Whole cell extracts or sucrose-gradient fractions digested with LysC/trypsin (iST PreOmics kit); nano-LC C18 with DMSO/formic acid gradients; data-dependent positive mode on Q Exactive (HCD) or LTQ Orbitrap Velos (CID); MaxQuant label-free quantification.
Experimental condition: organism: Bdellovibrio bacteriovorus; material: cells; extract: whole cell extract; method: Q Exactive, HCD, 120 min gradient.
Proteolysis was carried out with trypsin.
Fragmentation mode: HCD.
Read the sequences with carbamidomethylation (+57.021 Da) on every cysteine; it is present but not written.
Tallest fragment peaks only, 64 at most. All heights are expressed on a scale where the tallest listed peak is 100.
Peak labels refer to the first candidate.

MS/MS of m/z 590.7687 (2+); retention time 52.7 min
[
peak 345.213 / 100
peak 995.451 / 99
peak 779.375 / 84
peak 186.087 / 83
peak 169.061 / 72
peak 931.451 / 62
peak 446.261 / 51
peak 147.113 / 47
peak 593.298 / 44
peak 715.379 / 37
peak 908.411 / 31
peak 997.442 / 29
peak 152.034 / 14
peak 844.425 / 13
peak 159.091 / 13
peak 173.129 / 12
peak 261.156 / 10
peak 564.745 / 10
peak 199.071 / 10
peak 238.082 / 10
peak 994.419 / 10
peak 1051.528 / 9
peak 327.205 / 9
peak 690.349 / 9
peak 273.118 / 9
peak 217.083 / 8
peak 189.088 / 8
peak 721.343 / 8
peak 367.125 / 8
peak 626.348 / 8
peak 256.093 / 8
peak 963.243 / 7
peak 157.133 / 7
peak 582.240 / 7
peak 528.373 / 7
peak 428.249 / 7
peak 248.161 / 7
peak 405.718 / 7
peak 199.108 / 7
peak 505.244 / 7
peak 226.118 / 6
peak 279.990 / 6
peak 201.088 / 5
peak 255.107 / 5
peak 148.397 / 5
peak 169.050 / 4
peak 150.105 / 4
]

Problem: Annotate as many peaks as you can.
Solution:
| m/z | ion |
|---|---|
| 147.113 | y1 |
| 159.091 | W immonium |
| 169.061 | b2-NH3 |
| 186.087 | b2 |
| 189.088 | internal SE-CO |
| 199.071 | internal SE-H2O |
| 199.108 | internal TP |
| 217.083 | internal SE |
| 248.161 | y2 |
| 255.107 | b3-H2O |
| 256.093 | b3-NH3 |
| 273.118 | b3 |
| 327.205 | y3-H2O |
| 345.213 | y3 |
| 428.249 | y4-H2O |
| 446.261 | y4 |
| 593.298 | y5 |
| 715.379 | y6-CH4SO |
| 779.375 | y6 |
| 844.425 | y7-CH4SO |
| 908.411 | y7 |
| 931.451 | y8-CH4SO |
| 995.451 | y8 |

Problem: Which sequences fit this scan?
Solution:
1. GQSEWM[Oxidation]TPTK, probability 0.99

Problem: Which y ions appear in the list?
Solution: y1, y2, y3, y4, y5, y6, y7 and y8.